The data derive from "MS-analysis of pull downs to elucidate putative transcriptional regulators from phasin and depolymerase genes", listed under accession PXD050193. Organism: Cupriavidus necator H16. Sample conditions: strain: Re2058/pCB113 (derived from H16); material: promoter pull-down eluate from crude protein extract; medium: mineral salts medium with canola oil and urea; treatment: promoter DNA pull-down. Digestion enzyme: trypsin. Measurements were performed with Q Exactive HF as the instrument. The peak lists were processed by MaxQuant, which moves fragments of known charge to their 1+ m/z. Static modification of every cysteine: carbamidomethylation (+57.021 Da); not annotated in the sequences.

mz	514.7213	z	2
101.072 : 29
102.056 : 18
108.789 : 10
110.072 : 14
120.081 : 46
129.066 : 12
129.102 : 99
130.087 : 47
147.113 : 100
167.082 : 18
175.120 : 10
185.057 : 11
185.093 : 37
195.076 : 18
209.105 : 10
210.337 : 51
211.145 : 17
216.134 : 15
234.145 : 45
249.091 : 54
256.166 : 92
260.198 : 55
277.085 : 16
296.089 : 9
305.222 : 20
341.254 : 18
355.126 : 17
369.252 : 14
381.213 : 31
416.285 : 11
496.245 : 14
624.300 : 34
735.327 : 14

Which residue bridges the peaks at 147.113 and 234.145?
It works out to 87.032, which fits serine (S) (residue mass 87.032).

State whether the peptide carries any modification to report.
Yes. What should be reported: oxidation on M1.

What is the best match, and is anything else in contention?
M(ox)EQGADFSK (confidence 0.99)

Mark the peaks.
101.072 is imm(Q), 102.056 is imm(E), 120.081 is imm(F), 129.066 is int. GA, 129.102 is y1-H2O, 130.087 is y1-NH3, 147.113 is y1, 216.134 is y2-H2O, 234.145 is y2, 249.091 is a2, 277.085 is b2, 381.213 is y3, 496.245 is y4, 624.300 is y6, 735.327 is y7-NH3

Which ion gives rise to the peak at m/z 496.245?
The signal at m/z 496.245 corresponds to y4, namely the last 4 residues (DFSK), charge 1+.